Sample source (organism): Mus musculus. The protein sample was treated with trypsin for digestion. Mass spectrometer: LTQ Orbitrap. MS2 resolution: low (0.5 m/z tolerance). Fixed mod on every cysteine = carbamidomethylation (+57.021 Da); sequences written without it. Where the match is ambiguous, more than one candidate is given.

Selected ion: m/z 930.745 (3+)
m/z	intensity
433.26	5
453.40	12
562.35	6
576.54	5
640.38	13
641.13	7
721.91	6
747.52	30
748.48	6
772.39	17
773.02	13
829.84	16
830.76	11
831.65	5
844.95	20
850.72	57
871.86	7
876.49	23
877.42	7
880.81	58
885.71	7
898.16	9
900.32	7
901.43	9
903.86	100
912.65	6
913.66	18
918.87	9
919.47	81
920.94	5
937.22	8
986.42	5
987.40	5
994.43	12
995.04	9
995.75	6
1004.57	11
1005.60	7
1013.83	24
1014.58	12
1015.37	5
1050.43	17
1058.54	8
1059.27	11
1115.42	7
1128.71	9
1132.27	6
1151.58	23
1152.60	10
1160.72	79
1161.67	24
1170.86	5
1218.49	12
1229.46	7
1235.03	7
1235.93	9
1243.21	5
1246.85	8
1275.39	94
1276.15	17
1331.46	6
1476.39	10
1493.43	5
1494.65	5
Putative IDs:
  QIGGDGM(ox)QDITDTYKFQEGQEEER | 99%
Modified residues: oxidation on M7; Calculated monoisotopic mass: 2789.2086 Da; Intensity explained: 52%; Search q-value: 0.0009; Protein's organism: Mus musculus; Residues whose order the peaks leave open: Q1-I2, G19-Q20, E22-R24
Peak annotations:
433.26	y3
453.40	b5-H2O
562.35	y4
576.54	y9^2+
640.38	y10^2+
721.91	y11^2+
747.52	y6
748.48	y6 iso1
772.39	y12^2+
829.84	y13^2+
850.72	y22^3+
876.49	y7
877.42	y7 iso1
880.81	y14^2+
901.43	b9-NH3
937.22	y15^2+
994.43	y16^2+
1004.57	y8
1005.60	y8 iso1
1058.54	y17^2+
1132.27	y18^2+
1151.58	y9
1152.60	y9 iso1
1160.72	y19^2+
1218.49	y20^2+
1246.85	y21^2+
1275.39	y22^2+